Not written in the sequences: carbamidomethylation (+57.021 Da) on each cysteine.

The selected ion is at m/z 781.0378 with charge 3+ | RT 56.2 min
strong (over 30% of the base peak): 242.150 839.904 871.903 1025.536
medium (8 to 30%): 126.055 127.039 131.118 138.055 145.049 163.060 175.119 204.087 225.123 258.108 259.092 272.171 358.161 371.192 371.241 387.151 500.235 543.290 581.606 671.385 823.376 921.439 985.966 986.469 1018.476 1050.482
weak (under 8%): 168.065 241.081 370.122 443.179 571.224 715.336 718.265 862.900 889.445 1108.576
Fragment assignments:
- 175.119: y1 +R
- 272.171: y2 +P
- 371.241: y3 +V
- 543.290: y5 +GD
- 671.385: y6 +K
- 1025.536: y9 +PQE
- 715.336: y12++ +EQM(ox)
- 823.376: y14++ +SE
- 871.903: y15++ +P
- 921.439: y16++ +V
- 985.966: y17++ +E
- 1050.482: y18++ +E
- 242.150: b2 +LQ
- 371.192: b3 +E
- 500.235: b4 +E
- 1108.576: y10-CH4SO
- 839.904: y15-CH4SO++
- 862.900: y15-H2O++
- 1018.476: y18-CH4SO++
- 225.123: b2-NH3
- 241.081: internal-EE-H2O
- 258.108: internal-QE
- 259.092: internal-EE
- 358.161: internal-EEV
- 387.151: internal-QEE
- 443.179: internal-PSEE
- 986.469: y17++ iso1
Proposed peptide: LQEEVPSEEQM(ox)PQEKGDVPR
Conf.: near certain
Formula: C97H157N27O38S
Calculated monoisotopic mass: 2340.0904 Da
Precursor error: +0.5 ppm
Matched intensity: 78%
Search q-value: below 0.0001
From protein: Golgi membrane protein 1 (Golm1, Q91XA2)
Organism: Mus musculus
Neutral mass: 2340.092 Da

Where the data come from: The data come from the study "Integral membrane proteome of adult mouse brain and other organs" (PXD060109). The sample comes from Mus musculus. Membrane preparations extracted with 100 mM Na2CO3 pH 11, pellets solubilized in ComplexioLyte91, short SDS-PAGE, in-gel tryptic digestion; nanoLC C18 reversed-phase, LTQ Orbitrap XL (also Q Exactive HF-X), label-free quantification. Sample details: genotype: wild type; material: intestine; extract: integral membrane fraction (carbonate-extracted); time: adult. Proteins were subjected to digestion with trypsin.